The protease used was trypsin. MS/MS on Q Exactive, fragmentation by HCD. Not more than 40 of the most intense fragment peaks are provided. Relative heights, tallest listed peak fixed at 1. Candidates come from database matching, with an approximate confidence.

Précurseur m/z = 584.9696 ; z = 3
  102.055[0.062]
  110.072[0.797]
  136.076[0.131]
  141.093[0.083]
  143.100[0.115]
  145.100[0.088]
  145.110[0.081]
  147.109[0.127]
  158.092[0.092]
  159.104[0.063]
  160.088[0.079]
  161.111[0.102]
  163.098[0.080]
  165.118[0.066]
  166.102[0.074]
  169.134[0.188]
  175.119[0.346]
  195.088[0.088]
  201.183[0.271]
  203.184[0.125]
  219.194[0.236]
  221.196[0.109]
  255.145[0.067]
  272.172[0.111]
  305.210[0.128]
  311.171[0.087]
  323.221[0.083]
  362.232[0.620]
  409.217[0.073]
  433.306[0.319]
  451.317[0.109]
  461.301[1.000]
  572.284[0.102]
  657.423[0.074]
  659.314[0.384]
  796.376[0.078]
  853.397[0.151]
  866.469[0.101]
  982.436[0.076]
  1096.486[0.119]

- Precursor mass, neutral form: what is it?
  (m/z − 1.00728) × 3 = 1751.887 Da.

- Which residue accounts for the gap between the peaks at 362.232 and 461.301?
  The distance between the peaks is 99.069, which fits the residue mass of valine (V), 99.068.

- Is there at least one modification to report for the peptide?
  Yes, the peptide is modified: an iTRAQ 8-plex tag on the N-terminus.

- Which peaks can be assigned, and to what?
    102.055 E immonium
  110.072 H immonium
  136.076 Y immonium
  158.092 y1-NH3
  175.119 y1
  195.088 int(GH)
  305.210 intact tag
  311.171 int(PVN)
  362.232 b1
  409.217 y3
  433.306 a2
  461.301 b2
  572.284 y4
  657.423 b4
  659.314 y5
  796.376 y6
  853.397 y7
  982.436 y8
  1096.486 y9

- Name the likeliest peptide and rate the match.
  (+304.21)-GVPVNEGHSYAYR, probability 99%

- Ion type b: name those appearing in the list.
  b1, b2 and b4.

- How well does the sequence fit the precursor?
  The error is -1.6 ppm, given a calculated m/z of 584.9705.